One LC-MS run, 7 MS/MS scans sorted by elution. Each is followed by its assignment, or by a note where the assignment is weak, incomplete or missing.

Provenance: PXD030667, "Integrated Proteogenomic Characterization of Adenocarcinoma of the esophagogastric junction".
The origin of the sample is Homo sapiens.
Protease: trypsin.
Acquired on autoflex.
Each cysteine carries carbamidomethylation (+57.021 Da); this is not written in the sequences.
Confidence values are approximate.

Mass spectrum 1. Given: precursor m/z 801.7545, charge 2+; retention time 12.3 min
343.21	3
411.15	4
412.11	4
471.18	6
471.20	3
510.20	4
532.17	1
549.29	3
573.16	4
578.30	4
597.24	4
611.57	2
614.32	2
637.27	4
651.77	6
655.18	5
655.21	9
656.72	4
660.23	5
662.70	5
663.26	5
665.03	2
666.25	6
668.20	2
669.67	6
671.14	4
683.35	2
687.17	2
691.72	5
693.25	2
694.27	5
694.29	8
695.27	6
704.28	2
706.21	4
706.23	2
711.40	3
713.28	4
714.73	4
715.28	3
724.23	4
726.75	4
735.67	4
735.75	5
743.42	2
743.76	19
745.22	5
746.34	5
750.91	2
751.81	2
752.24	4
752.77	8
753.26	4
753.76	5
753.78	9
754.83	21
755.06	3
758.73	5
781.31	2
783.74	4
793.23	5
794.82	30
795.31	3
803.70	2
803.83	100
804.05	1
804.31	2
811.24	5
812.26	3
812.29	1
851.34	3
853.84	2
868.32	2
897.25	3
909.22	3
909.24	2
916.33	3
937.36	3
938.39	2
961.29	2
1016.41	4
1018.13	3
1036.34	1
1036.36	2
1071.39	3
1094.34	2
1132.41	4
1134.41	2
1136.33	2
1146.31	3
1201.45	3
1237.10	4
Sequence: SSES(+79.97)PSS(+79.97)SPSS(+79.97)PAR
Match probability: 30%
Also possible: SSES(+79.97)PS(+79.97)SSPSS(+79.97)PAR (25%); S(+79.97)SESPSS(+79.97)SPSS(+79.97)PAR (10%); SS(+79.97)ESPSS(+79.97)SPSS(+79.97)PAR (5%)
Annotation, assuming the first:
| m/z | ion |
|---|---|
| 343.21 | y3+ |
| 510.20 | y4+ |
| 597.24 | y5+ |
| 655.21 | b6+ |
| 683.35 | y7-H3PO4+ |
| 694.29 | y6+ |
| 706.21 | y12-NH3++ |
| 714.73 | y12++ |
| 724.23 | b7-H3PO4+ |
| 752.77 | precursor-H3PO4++ |
| 781.31 | y7+ |
| 793.23 | precursor-NH3++ |
| 811.24 | b8-H3PO4+ |
| 909.22 | b8+ |
| 937.36 | y9-H3PO4+ |
| 1132.41 | y10+ |
| 1201.45 | y11-H3PO4+ |

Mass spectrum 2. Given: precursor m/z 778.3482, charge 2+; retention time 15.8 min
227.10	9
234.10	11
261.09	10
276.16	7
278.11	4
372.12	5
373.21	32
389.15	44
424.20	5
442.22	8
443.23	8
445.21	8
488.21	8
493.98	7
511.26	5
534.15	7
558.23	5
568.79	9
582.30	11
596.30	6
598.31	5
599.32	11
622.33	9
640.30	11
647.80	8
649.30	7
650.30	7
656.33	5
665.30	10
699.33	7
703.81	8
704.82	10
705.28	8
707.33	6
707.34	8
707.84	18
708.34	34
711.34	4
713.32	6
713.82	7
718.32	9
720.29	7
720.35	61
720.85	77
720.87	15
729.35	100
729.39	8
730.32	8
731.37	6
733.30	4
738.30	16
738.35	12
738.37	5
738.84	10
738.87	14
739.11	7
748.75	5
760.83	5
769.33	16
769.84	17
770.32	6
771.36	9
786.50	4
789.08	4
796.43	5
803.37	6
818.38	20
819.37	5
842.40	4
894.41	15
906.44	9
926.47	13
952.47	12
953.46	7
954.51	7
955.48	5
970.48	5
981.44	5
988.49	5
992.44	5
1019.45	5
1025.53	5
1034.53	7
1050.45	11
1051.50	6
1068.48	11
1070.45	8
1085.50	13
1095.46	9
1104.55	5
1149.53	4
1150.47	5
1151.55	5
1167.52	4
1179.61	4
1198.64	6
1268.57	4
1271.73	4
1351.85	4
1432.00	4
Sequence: MEQVSSRPTS(+79.97)PEK
Match probability: 90%
Also possible: MEQVSSRPT(+79.97)SPEK (5%)
Precursor error: +4.4 ppm; Cleavages seen: 8 of 12; Source protein: Protein transport protein Sec16A (SEC16A, O15027); Cleavage: one end was not made by the enzyme; Stretches of unproven order: M1-E2, P8-S10, E12-K13
Annotation, assuming the first:
| m/z | ion |
|---|---|
| 261.09 | b2+ |
| 276.16 | y2+ |
| 372.12 | b3-NH3+ |
| 373.21 | y3+ |
| 389.15 | b3+ |
| 442.22 | y4-H3PO4+ |
| 488.21 | b4+ |
| 558.23 | b5-NH3+ |
| 599.32 | y11-H3PO4++ |
| 703.81 | y12-H2O++ |
| 720.29 | y6-H2O+ |
| 729.35 | precursor-H3PO4++ |
| 738.30 | y6+ |
| 769.33 | precursor-H2O++ |
| 769.84 | precursor-NH3++ |
| 796.43 | y7-H3PO4+ |
| 818.38 | b7+ |
| 894.41 | y7+ |
| 970.48 | y9-H3PO4+ |
| 981.44 | y8+ |
| 1050.45 | y9-H2O+ |
| 1068.48 | y9+ |
| 1085.50 | b10-H3PO4+ |
| 1149.53 | y10-H2O+ |
| 1167.52 | y10+ |

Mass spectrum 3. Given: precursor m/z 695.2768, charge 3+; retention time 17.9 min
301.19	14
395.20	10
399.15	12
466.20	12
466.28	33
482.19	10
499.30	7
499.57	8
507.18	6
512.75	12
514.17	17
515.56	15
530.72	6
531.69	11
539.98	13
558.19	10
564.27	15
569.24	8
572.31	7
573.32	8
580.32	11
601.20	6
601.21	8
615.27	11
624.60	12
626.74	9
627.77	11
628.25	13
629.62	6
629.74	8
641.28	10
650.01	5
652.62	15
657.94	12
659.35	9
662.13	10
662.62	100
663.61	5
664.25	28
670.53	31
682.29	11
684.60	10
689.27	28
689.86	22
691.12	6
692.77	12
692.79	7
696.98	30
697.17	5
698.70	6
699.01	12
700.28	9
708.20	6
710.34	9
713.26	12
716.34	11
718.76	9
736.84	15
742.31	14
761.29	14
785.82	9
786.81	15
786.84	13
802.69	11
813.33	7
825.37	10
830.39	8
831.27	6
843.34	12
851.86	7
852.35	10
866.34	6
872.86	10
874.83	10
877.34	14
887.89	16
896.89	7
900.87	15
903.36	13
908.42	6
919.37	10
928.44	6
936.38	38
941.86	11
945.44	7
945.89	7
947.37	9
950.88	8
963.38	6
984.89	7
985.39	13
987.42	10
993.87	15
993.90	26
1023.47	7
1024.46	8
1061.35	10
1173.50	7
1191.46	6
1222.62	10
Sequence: PDADDSVGHS(+79.97)PESEDKYR
Match probability: 95%
Precursor error: -3.9 ppm; Cleavages seen: 10 of 17; Source protein: Myocyte-specific enhancer factor 2C (MEF2C, Q06413); Cleavage: one end was not made by the enzyme; Stretches of unproven order: G8-S10, P11-S13, E14-D15, K16-R18
Annotation:
| m/z | ion |
|---|---|
| 399.15 | b4+ |
| 466.28 | y3+ |
| 482.19 | b10-H3PO4++ |
| 514.17 | b5+ |
| 530.72 | b11-H3PO4++ |
| 564.27 | y4-NH3+ |
| 601.21 | b6+ |
| 615.27 | y10-H3PO4++ |
| 662.62 | precursor-H3PO4+++ |
| 689.27 | precursor-H2O+++ |
| 692.77 | y11++ |
| 700.28 | b7+ |
| 710.34 | y5+ |
| 736.84 | y13-H3PO4++ |
| 742.31 | y12++ |
| 785.82 | y13++ |
| 843.34 | y14++ |
| 851.86 | y15-H3PO4++ |
| 900.87 | y15++ |
| 908.42 | y7-H2O+ |
| 936.38 | y16++ |
| 963.38 | b10-H3PO4+ |
| 984.89 | y17-H2O++ |
| 985.39 | y17-NH3++ |
| 993.90 | y17++ |
| 1023.47 | y8+ |
| 1024.46 | y8+ 13C |
| 1061.35 | b10+ |

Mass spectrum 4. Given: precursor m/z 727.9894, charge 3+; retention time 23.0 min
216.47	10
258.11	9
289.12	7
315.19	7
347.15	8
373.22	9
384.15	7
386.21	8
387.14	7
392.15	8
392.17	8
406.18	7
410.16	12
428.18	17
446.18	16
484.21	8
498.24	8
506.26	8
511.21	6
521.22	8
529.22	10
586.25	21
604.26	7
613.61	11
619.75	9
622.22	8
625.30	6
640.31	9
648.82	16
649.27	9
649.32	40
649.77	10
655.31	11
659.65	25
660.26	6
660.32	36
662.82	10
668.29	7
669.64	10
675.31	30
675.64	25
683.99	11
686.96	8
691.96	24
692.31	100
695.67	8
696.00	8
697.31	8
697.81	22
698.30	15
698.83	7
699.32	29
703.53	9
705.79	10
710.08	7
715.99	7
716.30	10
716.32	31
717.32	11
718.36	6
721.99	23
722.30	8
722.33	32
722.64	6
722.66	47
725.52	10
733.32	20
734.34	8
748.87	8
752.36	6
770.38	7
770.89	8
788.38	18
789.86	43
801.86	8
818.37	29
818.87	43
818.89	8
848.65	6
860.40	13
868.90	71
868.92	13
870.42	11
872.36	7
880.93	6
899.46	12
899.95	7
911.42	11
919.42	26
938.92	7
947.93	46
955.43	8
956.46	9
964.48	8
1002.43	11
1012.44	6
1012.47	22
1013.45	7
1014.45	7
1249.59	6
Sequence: SAEGTTGLAPAGQTSEES(+79.97)RPR
Match probability: 45%
Also possible: SAEGTTGLAPAGQTS(+79.97)EESRPR (35%); SAEGTTGLAPAGQT(+79.97)SEESRPR (15%)
Annotation, assuming the first:
| m/z | ion |
|---|---|
| 258.11 | internal-AEG |
| 428.18 | b5-H2O+ |
| 446.18 | b5+ |
| 521.22 | y8++ |
| 529.22 | b6-H2O+ |
| 586.25 | b7-H2O+ |
| 604.26 | b7+ |
| 648.82 | y12-H3PO4++ |
| 649.27 | y11++ |
| 649.77 | y11++ 13C |
| 697.81 | y12++ |
| 699.32 | b8-H2O+ |
| 721.99 | precursor-H2O+++ |
| 733.32 | y13++ |
| 788.38 | b9+ |
| 789.86 | y14++ |
| 818.37 | y15++ |
| 868.90 | y16++ |
| 919.42 | y17++ |
| 938.92 | y18-H2O++ |
| 947.93 | y18++ |
| 955.43 | b20-H3PO4++ |
| 956.46 | b11+ |
| 1012.47 | y19++ |

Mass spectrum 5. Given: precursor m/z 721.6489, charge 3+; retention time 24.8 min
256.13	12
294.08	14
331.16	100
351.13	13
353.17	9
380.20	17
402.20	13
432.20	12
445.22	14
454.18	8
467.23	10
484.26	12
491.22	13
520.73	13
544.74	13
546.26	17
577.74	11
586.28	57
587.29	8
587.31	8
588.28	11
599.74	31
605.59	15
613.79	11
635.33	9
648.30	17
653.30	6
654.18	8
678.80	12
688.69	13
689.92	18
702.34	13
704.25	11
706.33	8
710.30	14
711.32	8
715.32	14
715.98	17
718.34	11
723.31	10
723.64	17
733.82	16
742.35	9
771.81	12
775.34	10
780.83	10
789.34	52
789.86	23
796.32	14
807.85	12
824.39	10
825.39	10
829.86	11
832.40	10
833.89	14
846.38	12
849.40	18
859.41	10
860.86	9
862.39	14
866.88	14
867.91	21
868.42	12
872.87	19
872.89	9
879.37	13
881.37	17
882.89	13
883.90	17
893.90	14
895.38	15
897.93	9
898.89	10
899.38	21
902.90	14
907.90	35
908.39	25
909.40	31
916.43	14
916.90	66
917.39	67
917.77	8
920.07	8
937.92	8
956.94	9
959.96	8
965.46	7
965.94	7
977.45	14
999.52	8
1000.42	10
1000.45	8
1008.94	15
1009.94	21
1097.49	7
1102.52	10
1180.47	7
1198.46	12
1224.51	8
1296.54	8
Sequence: S(+79.97)PSPPTQHTGQPPGQPSAPSQ
Match probability: 40%
Also possible: SPS(+79.97)PPTQHTGQPPGQPSAPSQ (15%); SPSPPTQHT(+79.97)GQPPGQPSAPSQ (15%)
Annotation, assuming the first:
| m/z | ion |
|---|---|
| 331.16 | y3+ |
| 402.20 | y4+ |
| 467.23 | internal-PGQPS |
| 586.28 | y6+ |
| 599.74 | b11++ |
| 715.98 | precursor-NH3+++ |
| 780.83 | b15-NH3++ |
| 789.34 | b15++ |
| 832.40 | b17-H3PO4++ |
| 849.40 | y17-NH3++ |
| 867.91 | b18-H3PO4++ |
| 868.42 | y9+ |
| 872.87 | b17-NH3++ |
| 881.37 | b17++ |
| 897.93 | y18-NH3++ |
| 907.90 | b18-H2O++ |
| 908.39 | b18-NH3++ |
| 916.43 | b19-H3PO4++ |
| 916.90 | b18++ |
| 959.96 | b20-H3PO4++ |
| 965.46 | y10+ |
| 1000.42 | b20-NH3++ |
| 1008.94 | b20++ |
| 1180.47 | b11-H2O+ |

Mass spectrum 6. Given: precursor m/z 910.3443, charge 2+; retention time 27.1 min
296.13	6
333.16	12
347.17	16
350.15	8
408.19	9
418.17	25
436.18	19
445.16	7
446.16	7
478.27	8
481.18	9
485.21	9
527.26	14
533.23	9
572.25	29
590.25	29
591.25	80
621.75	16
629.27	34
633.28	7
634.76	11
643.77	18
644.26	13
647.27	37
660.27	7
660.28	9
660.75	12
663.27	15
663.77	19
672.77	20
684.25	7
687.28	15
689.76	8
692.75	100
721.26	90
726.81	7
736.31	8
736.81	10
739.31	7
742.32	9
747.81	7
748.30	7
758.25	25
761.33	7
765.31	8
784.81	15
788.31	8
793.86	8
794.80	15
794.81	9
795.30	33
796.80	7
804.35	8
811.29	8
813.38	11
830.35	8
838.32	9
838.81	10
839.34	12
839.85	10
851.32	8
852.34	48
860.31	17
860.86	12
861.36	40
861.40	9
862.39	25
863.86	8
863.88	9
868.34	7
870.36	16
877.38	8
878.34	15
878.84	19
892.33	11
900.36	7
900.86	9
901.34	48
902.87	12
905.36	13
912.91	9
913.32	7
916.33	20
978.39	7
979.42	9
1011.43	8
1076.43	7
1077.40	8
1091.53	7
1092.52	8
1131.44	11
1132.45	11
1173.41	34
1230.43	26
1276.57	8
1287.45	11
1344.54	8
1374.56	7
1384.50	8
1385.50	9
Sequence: SGSFGPGGPCGTS(+79.97)PM(+15.99)DGR
Match probability: 98%
Precursor error: +2.1 ppm; Cleavages seen: 11 of 17; Source protein: Rho guanine nucleotide exchange factor 17 (ARHGEF17, Q96PE2); Cleavage: one end was not made by the enzyme; Stretches of unproven order: S1-G2, P9-C10, G11-T12, P14-M15, D16-R18
Annotation:
| m/z | ion |
|---|---|
| 347.17 | y3+ |
| 408.19 | a5+ |
| 418.17 | b5-H2O+ |
| 436.18 | b5+ |
| 527.26 | y5-CH4SO+ |
| 533.23 | b6+ |
| 572.25 | b7-H2O+ |
| 590.25 | b7+ |
| 591.25 | y5+ |
| 629.27 | b8-H2O+ |
| 643.77 | y13-H3PO4++ |
| 647.27 | b8+ |
| 660.28 | y6-H3PO4+ |
| 660.75 | y13-CH4SO++ |
| 684.25 | y13-NH3++ |
| 692.75 | y13++ |
| 721.26 | y14++ |
| 758.25 | y6+ |
| 761.33 | y7-H3PO4+ |
| 794.80 | y15++ |
| 795.30 | y7-CH4SO+ |
| 838.32 | y16++ |
| 861.36 | precursor-H3PO4++ |
| 878.34 | precursor-CH4SO++ |
| 878.84 | precursor-CH4SO++ 13C |
| 901.34 | precursor-H2O++ |
| 916.33 | y8+ |
| 1131.44 | b13-H3PO4+ |
| 1132.45 | y11-H3PO4+ |
| 1173.41 | y10+ |
| 1230.43 | y11+ |
| 1287.45 | y12+ |
| 1384.50 | y13+ |
| 1385.50 | y13+ 13C |

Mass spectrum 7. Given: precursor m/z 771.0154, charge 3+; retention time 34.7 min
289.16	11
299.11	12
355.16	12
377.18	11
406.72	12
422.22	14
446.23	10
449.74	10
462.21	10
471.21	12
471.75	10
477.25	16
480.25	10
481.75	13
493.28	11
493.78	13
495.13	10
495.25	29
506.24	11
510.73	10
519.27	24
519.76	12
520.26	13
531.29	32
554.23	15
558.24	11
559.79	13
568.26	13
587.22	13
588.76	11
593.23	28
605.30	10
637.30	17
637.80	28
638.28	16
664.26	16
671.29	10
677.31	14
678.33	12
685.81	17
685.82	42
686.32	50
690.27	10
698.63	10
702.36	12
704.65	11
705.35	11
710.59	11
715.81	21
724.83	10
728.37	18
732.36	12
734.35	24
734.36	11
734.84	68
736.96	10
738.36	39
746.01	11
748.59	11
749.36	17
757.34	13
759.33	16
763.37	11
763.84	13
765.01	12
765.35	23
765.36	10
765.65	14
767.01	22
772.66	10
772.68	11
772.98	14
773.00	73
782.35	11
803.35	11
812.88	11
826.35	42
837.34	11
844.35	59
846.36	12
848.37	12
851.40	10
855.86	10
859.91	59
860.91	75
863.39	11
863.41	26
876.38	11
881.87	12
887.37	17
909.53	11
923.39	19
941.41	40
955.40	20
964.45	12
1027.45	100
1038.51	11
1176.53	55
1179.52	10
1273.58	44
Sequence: EKPGT(+79.97)PPGPPPPDTNSMELGGR
Match probability: 90%
Precursor error: -4.7 ppm; Cleavages seen: 12 of 21; Stretches of unproven order: E1-K2, P3-T5, P6-G8, P12-D13, S16-M17, G20-R22
Annotation:
| m/z | ion |
|---|---|
| 289.16 | y3+ |
| 422.22 | b9-H3PO4++ |
| 462.21 | b9-H2O++ |
| 471.21 | b9++ |
| 495.25 | b5-H3PO4+ |
| 510.73 | b10-H2O++ |
| 519.27 | b11-H3PO4++ |
| 531.29 | y5+ |
| 568.26 | b11++ |
| 587.22 | internal-PGT(+79.97)PPG |
| 588.76 | y11++ |
| 593.23 | b5+ |
| 605.30 | internal-PPPPDT |
| 637.30 | y12++ |
| 677.31 | y13-NH3++ |
| 685.82 | y13++ |
| 686.32 | y13++ 13C |
| 715.81 | b14-H2O++ |
| 724.83 | b14++ |
| 734.35 | y14++ |
| 738.36 | precursor-H3PO4+++ |
| 749.36 | y7+ |
| 765.01 | precursor-H2O+++ |
| 765.35 | precursor-NH3+++ |
| 826.35 | b8-H2O+ |
| 844.35 | b8+ |
| 851.40 | y17-NH3++ |
| 859.91 | y17++ |
| 863.41 | y8+ |
| 881.87 | b17-H2O++ |
| 923.39 | b9-H2O+ |
| 941.41 | b9+ |
| 955.40 | b18++ |
| 964.45 | y9+ |
| 1027.45 | y20++ |
| 1176.53 | y11+ |
| 1273.58 | y12+ |